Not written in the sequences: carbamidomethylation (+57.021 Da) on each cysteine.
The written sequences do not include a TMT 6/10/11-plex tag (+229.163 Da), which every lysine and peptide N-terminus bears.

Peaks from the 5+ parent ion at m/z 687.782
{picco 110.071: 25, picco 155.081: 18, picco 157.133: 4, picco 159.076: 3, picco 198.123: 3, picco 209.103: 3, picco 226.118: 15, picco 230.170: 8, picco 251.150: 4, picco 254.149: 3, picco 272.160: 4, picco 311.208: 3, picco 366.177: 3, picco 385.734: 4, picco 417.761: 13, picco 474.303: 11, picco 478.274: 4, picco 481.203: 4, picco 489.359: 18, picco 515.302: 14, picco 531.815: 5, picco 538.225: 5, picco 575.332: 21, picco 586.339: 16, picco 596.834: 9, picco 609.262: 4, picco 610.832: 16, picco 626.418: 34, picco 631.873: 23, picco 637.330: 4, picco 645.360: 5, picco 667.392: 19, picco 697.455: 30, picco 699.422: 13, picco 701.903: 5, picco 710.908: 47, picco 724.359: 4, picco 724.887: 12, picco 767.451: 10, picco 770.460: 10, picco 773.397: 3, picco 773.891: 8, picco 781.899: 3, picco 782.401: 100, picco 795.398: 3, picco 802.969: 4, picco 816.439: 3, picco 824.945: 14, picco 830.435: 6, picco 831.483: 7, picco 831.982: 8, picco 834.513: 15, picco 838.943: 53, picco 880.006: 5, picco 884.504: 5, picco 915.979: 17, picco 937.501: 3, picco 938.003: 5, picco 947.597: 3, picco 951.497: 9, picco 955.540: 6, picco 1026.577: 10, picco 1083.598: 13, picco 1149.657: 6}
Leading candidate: VADALANAAGHLDDLPGALSALSDLHAHKL
P(correct): 99%
Other candidates: nothing close
Chemical formula: C146[13C]8H250N40[15N]2O46
Bond coverage: 25 of 29
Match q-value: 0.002
Cleavage: one end was not made by the enzyme
Labelled peaks:
ion	m/z
imm. H	110.07
PG internal	155.08
SA internal	159.08
HA internal	209.10
PGA internal	226.12
whole tag	230.17
HL internal	251.15
ALS-H2O internal	254.15
ALS internal	272.16
HLD internal	366.18
y5^2+	417.76
y6^2+	474.30
HLDD internal	481.20
y2	489.36
b3	515.30
y7^2+	531.82
y8^2+	575.33
b4	586.34
b11^2+	610.83
y3	626.42
y9^2+	631.87
y10^2+	667.39
y4	697.46
b5	699.42
y11-H2O^2+	701.90
y11^2+	710.91
b13^2+	724.89
y12^2+	767.45
b6	770.46
b14-H2O^2+	773.40
b14-NH3^2+	773.89
b14^2+	782.40
y13^2+	802.97
b15-NH3^2+	830.44
y14^2+	831.48
y14^2+ iso1	831.98
y5	834.51
b15^2+	838.94
y15^2+	880.01
b7	884.50
b17^2+	915.98
y6	947.60
b18^2+	951.50
b8	955.54
b9	1026.58
b10	1083.60
y8	1149.66

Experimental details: Taxonomy: Mus musculus. Experimental condition: strain: C57BL/6N; sex: male and female mixed in TMT set. The protein sample was treated with trypsin for digestion. Acquisition details: instrument Orbitrap Exploris 240, fragmentation HCD.